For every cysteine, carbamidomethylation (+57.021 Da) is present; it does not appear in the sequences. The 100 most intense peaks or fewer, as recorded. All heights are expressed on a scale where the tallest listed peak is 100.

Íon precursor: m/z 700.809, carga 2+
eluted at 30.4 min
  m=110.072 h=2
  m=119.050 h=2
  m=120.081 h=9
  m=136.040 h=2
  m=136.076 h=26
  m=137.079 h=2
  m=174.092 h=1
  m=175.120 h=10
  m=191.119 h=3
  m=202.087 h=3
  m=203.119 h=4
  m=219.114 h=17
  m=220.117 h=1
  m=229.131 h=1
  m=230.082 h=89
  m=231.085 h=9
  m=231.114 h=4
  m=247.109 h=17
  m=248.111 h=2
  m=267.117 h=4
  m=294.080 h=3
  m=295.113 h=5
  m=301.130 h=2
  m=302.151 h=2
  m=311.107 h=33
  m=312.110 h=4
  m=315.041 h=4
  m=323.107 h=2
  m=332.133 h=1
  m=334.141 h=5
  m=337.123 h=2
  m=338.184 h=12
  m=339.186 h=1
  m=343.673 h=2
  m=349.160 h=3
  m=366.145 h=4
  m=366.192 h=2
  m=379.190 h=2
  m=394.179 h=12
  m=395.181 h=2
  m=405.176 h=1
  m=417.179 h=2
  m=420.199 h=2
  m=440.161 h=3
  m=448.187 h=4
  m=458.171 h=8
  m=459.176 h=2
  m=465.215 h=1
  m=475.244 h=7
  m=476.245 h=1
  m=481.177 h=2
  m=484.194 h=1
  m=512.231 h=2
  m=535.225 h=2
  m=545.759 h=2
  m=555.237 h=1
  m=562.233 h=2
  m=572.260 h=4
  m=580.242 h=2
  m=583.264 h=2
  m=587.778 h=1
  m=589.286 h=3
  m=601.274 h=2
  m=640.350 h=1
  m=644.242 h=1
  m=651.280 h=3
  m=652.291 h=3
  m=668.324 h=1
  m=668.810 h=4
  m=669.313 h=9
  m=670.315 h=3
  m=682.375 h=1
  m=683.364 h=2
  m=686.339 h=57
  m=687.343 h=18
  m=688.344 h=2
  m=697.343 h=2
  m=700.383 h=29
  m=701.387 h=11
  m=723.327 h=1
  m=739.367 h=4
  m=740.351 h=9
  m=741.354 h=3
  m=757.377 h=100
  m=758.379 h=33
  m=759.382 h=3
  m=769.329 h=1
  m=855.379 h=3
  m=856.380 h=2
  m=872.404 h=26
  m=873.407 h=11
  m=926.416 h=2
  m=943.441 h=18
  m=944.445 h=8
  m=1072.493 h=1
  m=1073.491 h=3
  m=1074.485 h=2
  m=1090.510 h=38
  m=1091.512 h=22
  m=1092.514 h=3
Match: YM(+15.99)FADAPNHYR, 99%
Mods: oxidation on M2 | Calculated mass: 1399.5979 Da | Cleavages seen: 9 of 10 | Taxon: Homo sapiens | Order taken from the database: Y1-M2
Peak labels: {"175.120": "y1", "338.184": "y2", "475.244": "y3", "589.286": "y4", "686.339": "y5", "343.673": "y5^2", "757.377": "y6", "379.190": "y6^2", "872.404": "y7", "943.441": "y8", "1090.510": "y9", "545.759": "y9^2", "311.107": "b2", "458.171": "b3", "644.242": "b5", "572.260": "y4-NH3", "669.313": "y5-NH3", "740.351": "y6-NH3", "855.379": "y7-NH3", "926.416": "y8-NH3", "1072.493": "y9-H2O", "1073.491": "y9-NH3", "247.109": "b2-CH4SO", "394.179": "b3-CH4SO", "440.161": "b3-H2O", "465.215": "b4-CH4SO", "580.242": "b5-CH4SO", "651.280": "b6-CH4SO", "668.810": "parent-CH4SO^2", "191.119": "internal FA-CO", "219.114": "internal FA", "267.117": "internal M(+15.99)F-CO", "295.113": "internal M(+15.99)F", "301.130": "internal HY", "334.141": "internal FAD", "405.176": "internal FADA", "420.199": "internal APNH", "481.177": "internal M(+15.99)FAD", "512.231": "internal PNHY", "110.072": "Imm-H", "120.081": "Imm-F", "136.076": "Imm-Y", "137.079": "Imm-Y 13C", "220.117": "internal FA 13C", "248.111": "b2-CH4SO 13C", "312.110": "b2 13C", "339.186": "y2 13C", "395.181": "b3-CH4SO 13C", "459.176": "b3 13C", "476.245": "y3 13C", "670.315": "y5-NH3 13C", "687.343": "y5 13C", "688.344": "y5 13C2", "741.354": "y6-NH3 13C", "758.379": "y6 13C", "759.382": "y6 13C2", "856.380": "y7-NH3 13C", "873.407": "y7 13C", "944.445": "y8 13C", "1091.512": "y9 13C", "1092.514": "y9 13C2"}

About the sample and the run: The sample was taken from Homo sapiens. The digesting enzyme was trypsin. Fragmentation method: HCD.